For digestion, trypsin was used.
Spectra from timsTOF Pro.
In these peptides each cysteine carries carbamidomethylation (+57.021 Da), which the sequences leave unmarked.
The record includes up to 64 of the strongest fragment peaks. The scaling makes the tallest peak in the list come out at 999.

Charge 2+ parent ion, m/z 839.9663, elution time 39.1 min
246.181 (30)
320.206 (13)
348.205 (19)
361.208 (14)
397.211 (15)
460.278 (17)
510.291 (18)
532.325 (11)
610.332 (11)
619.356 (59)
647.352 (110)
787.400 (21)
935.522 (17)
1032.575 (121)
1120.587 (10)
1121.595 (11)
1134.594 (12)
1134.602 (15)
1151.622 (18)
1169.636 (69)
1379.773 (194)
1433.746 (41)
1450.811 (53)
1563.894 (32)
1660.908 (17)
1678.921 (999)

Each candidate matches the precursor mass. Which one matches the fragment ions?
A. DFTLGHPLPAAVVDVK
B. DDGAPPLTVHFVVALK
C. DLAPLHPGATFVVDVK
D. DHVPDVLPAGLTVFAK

It's C: DLAPLHPGATFVVDVK.

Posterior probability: 0.99
Explained peaks:
* 246.181 = y2
* 361.208 = y3
* 460.278 = y4
* 935.522 = y9
* 1032.575 = y10
* 1169.636 = y11
* 1379.773 = y13
* 1450.811 = y14
* 1563.894 = y15
* 397.211 = b4
* 510.291 = b5
* 647.352 = b6
* 1120.587 = b11
* 610.332 = b12^2
* 1433.746 = b14
* 1151.622 = y11-18
* 619.356 = a6
* 1678.921 = prec
* 348.205 = PLH internal
* 1121.595 = b11 isotope